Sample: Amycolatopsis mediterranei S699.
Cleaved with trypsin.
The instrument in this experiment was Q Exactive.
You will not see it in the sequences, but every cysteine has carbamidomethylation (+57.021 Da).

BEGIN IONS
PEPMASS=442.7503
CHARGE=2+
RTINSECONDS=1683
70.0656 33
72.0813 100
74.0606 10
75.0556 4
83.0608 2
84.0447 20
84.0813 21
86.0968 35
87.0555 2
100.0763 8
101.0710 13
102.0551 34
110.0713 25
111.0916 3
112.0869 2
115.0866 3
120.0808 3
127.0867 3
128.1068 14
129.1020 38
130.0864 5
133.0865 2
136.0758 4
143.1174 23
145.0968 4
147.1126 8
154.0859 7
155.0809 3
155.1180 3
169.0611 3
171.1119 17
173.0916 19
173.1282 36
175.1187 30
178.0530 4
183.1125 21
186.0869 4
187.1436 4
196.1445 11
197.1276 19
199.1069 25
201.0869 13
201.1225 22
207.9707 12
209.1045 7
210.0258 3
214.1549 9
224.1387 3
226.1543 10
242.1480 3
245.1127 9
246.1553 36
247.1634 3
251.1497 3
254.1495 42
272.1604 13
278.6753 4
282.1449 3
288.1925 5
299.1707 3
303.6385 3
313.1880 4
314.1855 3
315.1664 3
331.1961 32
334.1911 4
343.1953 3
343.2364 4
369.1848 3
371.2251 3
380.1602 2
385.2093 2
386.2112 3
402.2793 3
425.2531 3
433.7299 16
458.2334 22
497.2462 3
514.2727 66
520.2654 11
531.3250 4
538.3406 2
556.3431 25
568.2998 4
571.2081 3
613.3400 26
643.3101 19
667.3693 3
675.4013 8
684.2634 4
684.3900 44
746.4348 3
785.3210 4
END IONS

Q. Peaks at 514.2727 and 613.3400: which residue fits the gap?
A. A residue mass of 99.0684, that of valine (V), matches the observed gap of 99.0673.

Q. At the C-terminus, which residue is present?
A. R (arginine).

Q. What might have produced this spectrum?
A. {"VTAVAGPNR": "near certain, 99%"}

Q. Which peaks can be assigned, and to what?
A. 175.1187 -> y1 | 386.2112 -> y3 | 514.2727 -> y5 | 613.3400 -> y6 | 201.1225 -> b2 | 272.1604 -> b3 | 371.2251 -> b4 | 369.1848 -> y3-17 | 497.2462 -> y5-17 | 183.1125 -> b2-18 | 254.1495 -> b3-18 | 173.1282 -> a2 | 242.1480 -> internal-AVA | 299.1707 -> internal-AVAG | 343.1953 -> internal-TAVA | 70.0656 -> imm. P | 72.0813 -> imm. V | 74.0606 -> imm. T | 87.0555 -> imm. N | 112.0869 -> imm. R-17

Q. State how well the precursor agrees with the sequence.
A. The calculated m/z equals 442.7511; accordingly, the error equals -1.7 ppm.